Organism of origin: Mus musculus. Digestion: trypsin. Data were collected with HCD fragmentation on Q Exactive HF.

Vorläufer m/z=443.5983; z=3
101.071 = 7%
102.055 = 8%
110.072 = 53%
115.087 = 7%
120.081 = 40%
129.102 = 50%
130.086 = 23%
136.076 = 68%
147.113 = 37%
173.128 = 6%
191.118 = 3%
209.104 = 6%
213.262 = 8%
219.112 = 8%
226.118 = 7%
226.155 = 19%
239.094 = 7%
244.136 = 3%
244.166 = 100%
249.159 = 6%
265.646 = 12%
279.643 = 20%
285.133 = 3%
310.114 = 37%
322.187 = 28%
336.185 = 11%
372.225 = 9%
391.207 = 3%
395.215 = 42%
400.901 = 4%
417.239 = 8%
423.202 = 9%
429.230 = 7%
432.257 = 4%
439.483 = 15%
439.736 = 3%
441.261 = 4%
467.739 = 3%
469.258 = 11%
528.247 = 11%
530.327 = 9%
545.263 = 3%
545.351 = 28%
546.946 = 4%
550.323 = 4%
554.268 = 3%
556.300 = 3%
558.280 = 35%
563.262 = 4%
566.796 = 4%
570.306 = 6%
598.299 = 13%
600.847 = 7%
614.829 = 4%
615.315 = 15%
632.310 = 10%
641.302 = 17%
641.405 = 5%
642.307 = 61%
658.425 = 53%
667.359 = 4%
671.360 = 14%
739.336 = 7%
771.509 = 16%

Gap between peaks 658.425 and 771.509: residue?
Gap 113.084: leucine or isoleucine (L/I), residue mass 113.084.

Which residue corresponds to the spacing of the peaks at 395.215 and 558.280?
The peaks are 163.065 apart, matching tyrosine (Y) with residue mass 163.063.

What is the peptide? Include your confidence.
1. TRHYLLLREK (prob. 0.99)

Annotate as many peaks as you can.
Imm-Y: 136.076
Imm-H: 110.072
y5: 658.425
y1-H2O: 129.102
b3: 395.215
y1: 147.113
b4: 558.280
y1-NH3: 130.086
b4++: 279.643
y6: 771.509
b5: 671.360
b5++: 336.185
Imm-E: 102.055
y5-NH3: 641.405
y3: 432.257

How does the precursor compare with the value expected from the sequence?
Calculated m/z 443.5981 implies an error of +0.5 ppm.

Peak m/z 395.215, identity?
That's b3 at m/z 395.215, in other words the first 3 residues (TRH), charge 1+.

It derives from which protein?
Kinesin-like protein KIF1A (Kif1a, P33173), residues 1396 to 1405.

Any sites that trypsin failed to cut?
No cut occurred after R2 and R8, so the count is 2.